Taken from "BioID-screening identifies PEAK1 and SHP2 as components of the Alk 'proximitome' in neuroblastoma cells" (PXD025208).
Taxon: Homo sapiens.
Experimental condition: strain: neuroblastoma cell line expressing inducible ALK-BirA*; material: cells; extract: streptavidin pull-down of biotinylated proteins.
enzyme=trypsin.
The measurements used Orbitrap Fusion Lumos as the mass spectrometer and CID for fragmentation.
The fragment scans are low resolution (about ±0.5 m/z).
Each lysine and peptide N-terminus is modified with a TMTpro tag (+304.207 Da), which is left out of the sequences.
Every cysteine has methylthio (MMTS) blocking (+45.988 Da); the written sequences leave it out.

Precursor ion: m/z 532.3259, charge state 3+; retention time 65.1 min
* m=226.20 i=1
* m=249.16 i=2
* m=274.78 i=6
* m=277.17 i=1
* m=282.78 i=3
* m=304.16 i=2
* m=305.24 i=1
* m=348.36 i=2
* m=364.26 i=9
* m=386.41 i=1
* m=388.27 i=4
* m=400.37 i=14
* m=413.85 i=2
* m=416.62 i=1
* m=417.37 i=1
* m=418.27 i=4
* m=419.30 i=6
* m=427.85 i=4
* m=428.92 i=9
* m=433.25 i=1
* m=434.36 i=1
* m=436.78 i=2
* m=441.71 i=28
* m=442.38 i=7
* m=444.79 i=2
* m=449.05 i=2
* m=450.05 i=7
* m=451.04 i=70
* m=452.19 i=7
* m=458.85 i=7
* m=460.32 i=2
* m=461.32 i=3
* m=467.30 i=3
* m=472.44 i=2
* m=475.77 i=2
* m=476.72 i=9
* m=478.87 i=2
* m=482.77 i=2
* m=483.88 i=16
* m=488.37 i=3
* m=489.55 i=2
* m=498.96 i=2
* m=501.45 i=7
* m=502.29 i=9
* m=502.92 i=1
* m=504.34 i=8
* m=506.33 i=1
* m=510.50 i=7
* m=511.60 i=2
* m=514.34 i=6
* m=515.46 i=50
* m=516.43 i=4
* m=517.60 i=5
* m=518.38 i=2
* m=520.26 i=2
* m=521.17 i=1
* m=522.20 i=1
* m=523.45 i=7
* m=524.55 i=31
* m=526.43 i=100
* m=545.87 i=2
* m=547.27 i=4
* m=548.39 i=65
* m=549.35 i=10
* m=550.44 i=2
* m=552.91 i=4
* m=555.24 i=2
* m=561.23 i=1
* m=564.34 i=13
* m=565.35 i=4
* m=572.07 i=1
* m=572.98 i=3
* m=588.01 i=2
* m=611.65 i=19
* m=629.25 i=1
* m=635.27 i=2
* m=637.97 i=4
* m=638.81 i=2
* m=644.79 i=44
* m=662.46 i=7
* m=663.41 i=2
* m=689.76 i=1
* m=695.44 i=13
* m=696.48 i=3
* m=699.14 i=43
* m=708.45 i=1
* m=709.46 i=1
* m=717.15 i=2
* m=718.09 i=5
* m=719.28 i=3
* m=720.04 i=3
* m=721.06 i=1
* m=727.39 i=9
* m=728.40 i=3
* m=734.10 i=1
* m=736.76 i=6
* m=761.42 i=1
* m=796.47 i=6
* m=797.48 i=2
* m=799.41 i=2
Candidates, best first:
1. ILMHTFPK - good
Mods: only the fixed ones
Calculated mass: 1593.9562 Da
Intensity explained: 51%
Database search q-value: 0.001
Fragment annotation:
526.43,parent-H2O+++
451.04,b5++
548.39,y2
515.46,b6-H2O++
524.55,b6++
441.71,b5-H2O++
400.37,b4++
695.44,y3
549.35,y2 isotope
662.46,b3
796.47,y4
418.27,b1
696.48,y3 isotope
799.41,b4
663.41,b3 isotope
797.48,y4 isotope